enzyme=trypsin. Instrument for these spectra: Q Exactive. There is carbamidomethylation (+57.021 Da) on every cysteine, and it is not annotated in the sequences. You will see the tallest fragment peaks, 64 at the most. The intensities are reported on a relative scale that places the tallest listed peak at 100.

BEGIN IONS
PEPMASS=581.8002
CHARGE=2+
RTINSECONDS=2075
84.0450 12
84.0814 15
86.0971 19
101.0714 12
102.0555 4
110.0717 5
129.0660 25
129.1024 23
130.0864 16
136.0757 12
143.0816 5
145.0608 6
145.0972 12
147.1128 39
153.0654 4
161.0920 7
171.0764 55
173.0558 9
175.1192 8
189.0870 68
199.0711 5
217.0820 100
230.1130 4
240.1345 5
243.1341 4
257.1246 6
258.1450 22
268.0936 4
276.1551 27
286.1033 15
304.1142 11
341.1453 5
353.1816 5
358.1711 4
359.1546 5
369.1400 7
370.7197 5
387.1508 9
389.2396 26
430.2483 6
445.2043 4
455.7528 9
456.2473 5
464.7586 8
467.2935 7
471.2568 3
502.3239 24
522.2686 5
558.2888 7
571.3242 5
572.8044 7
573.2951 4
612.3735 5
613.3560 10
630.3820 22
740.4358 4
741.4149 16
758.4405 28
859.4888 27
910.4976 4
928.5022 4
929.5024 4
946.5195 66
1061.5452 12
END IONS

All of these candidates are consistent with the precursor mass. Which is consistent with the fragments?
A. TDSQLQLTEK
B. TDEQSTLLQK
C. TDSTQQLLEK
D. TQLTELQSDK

Answer C: TDSTQQLLEK. A count of matched b and y ions gives 8 for A, 4 for B, 12 for C and 4 for D.

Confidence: 99%
Labelled peaks:
84.0450 → E-H2O immonium
84.0814 → K-NH3 immonium
86.0971 → L/I immonium
101.0714 → Q immonium
102.0555 → E immonium
129.1024 → y(1)-H2O
130.0864 → y(1)-NH3
147.1128 → y(1)
189.0870 → a(2)
199.0711 → b(2)-H2O
217.0820 → b(2)
230.1130 → internal TQ
243.1341 → internal LE
257.1246 → internal QQ
258.1450 → y(2)-H2O
276.1551 → y(2)
286.1033 → b(3)-H2O
304.1142 → b(3)
358.1711 → internal TQQ
370.7197 → y(6)-H2O^2
387.1508 → b(4)-H2O
389.2396 → y(3)
430.2483 → y(7)^2
445.2043 → internal STQQ
464.7586 → y(8)-H2O^2
471.2568 → internal TQQL
502.3239 → y(4)
522.2686 → y(9)-H2O^2
612.3735 → y(5)-H2O
613.3560 → y(5)-NH3
630.3820 → y(5)
740.4358 → y(6)-H2O
741.4149 → y(6)-NH3
758.4405 → y(6)
859.4888 → y(7)
928.5022 → y(8)-H2O
929.5024 → y(8)-NH3
946.5195 → y(8)
1061.5452 → y(9)